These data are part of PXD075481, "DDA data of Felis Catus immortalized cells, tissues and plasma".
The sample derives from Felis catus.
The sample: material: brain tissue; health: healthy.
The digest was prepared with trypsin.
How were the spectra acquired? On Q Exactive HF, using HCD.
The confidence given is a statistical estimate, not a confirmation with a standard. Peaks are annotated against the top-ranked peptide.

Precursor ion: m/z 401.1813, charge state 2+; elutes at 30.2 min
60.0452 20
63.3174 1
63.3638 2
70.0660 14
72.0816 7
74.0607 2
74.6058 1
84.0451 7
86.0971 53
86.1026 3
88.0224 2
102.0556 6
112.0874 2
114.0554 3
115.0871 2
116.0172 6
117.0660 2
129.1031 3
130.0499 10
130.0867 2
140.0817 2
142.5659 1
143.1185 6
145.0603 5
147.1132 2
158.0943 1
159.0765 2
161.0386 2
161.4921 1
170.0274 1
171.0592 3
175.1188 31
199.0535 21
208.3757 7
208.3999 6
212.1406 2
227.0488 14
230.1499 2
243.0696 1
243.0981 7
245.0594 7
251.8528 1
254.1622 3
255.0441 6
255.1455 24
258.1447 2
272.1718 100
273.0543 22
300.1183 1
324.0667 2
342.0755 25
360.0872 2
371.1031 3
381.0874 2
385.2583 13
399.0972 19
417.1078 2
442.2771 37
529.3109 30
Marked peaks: 60.0452 is Imm-S, 70.0660 is Imm-P, 84.0451 is Imm-E-H2O, 86.0971 is Imm-L/I, 102.0556 is Imm-E, 112.0874 is Imm-R-NH3, 116.0172 is a1, 117.0660 is int SG-CO, 145.0603 is int SG, 158.0943 is y1-NH3, 175.1188 is y1, 245.0594 is a2, 254.1622 is y2-H2O, 255.0441 is b2-H2O, 255.1455 is y2-NH3, 258.1447 is int SGL, 272.1718 is y2, 273.0543 is b2, 342.0755 is b3-H2O, 360.0872 is b3, 385.2583 is y3, 399.0972 is b4-H2O, 417.1078 is b4, 442.2771 is y4, 529.3109 is y5
Peptide call: C[Pyro-carbamidomethyl]ESGLPR
Estimated confidence: 0.70
Also possible: none in contention